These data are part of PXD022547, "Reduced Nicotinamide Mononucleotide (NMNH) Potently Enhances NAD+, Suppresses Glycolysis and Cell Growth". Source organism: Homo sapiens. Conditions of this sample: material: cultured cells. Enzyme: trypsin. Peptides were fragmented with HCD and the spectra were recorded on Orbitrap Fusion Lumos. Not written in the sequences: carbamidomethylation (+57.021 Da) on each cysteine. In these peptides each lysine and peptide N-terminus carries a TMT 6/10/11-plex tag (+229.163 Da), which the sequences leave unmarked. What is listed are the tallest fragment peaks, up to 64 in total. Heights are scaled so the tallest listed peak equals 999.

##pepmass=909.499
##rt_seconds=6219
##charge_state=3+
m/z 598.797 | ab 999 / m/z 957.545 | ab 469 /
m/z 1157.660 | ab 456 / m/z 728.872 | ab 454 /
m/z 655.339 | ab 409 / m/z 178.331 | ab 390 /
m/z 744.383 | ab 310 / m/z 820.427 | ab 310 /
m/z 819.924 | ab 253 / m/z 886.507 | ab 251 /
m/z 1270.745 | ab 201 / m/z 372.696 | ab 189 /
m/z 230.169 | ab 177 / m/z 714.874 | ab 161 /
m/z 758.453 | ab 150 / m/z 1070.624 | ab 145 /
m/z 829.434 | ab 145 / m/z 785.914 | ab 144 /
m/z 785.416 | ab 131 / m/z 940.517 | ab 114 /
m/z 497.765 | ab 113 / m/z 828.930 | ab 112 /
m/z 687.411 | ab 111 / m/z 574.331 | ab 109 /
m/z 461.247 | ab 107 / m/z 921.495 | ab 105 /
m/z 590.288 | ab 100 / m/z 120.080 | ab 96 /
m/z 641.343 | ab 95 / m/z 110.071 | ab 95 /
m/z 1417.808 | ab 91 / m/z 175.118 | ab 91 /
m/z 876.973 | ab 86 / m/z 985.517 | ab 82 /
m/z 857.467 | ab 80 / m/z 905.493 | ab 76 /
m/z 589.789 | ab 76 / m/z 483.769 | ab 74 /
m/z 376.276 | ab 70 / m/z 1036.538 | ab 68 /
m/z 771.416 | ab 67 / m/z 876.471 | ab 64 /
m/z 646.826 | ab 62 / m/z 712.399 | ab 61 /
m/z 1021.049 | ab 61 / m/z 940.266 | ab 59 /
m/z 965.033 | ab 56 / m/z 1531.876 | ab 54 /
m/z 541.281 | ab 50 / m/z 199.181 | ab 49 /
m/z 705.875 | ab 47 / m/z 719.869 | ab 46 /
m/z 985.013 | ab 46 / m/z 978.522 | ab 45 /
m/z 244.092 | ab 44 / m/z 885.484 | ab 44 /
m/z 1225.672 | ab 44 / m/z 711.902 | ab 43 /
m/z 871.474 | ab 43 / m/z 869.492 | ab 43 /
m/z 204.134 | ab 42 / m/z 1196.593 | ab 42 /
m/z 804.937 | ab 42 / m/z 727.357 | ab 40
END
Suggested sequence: RDGADIHSDLFISIAQALLGGTAR
Assignment confidence: 0.99
Mods: only the fixed ones | Matched intensity: 80% | Backbone bonds with an ion: 16 of 23 | Protein: DnaJ homolog subfamily A member 3, mitochondrial (DNAJA3, Q96EY1) | Protein's organism: Homo sapiens | Precursor neutral mass: 2725.475 Da
Fragment annotation: b9++ at 598.797, y10+ at 957.545, y12+ at 1157.660, b11++ at 728.872, b10++ at 655.339, b5+ at 744.383, b13-NH3++ at 820.427, b13-H2O++ at 819.924, y9+ at 886.507, y13+ at 1270.745, b5++ at 372.696, whole tag at 230.169, y8+ at 758.453, y11+ at 1070.624, b13++ isotope at 829.434, b12++ isotope at 785.914, b12++ at 785.416, y10-NH3+ at 940.517, b7++ at 497.765, b13++ at 828.930, y7+ at 687.411, y6+ at 574.331, y5+ at 461.247, b9-NH3++ at 590.288, F immonium at 120.080, H immonium at 110.071, y14+ at 1417.808, y1+ at 175.118, b14-H2O++ isotope at 876.973, b16++ isotope at 985.517, b6+ at 857.467, b9-H2O++ at 589.789, b14-H2O++ at 876.471, b10-NH3++ at 646.826, b8++ at 541.281, b11-H2O++ at 719.869, b16++ at 985.013, DGA internal at 244.092, b14++ at 885.484, y9-NH3+ at 869.492, b9+ at 1196.593, b5-NH3+ at 727.357